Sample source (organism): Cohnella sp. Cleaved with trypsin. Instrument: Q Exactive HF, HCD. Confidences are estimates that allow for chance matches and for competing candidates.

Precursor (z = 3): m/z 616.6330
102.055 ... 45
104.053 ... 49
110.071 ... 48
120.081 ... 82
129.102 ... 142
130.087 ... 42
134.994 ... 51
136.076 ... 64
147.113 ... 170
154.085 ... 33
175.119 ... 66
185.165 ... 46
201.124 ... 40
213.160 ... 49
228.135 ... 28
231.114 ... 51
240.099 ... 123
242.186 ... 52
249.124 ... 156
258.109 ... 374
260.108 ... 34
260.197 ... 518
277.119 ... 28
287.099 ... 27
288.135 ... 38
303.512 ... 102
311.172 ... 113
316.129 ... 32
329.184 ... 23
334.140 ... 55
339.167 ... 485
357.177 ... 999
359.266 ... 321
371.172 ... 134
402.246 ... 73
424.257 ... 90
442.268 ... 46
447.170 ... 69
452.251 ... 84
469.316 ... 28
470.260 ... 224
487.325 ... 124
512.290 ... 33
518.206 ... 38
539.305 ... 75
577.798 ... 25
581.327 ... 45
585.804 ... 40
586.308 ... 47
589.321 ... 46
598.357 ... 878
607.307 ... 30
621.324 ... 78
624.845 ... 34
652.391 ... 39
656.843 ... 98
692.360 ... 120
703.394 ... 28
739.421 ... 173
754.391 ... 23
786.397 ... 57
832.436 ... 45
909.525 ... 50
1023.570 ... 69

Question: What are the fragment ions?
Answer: y1 (175.119); y4 (402.246); y5 (539.305); y6 (652.391); y7 (739.421); y9 (909.525); y10 (1023.570); y10 2+ (512.290); y11 2+ (585.804); y12 2+ (621.324); y13 2+ (656.843); y14 2+ (692.360); y16 2+ (786.397); b2 (277.119); b3 (334.140); y13-CH4SO 2+ (624.845); y16-CH4SO 2+ (754.391); b3-H2O (316.129); b4-H2O (447.170); b5-H2O (518.206); a1 (102.055); a2 (249.124); internal-GGL (228.135); internal-GMA (260.108); Imm-M (104.053); Imm-H (110.071); Imm-F (120.081); y11 2+ 13C (586.308)

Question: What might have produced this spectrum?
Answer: EFGMAAAM[Oxidation]NGISLHGGLR
Certainty: 99%

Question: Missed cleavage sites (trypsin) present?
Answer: Missed cleavages: none.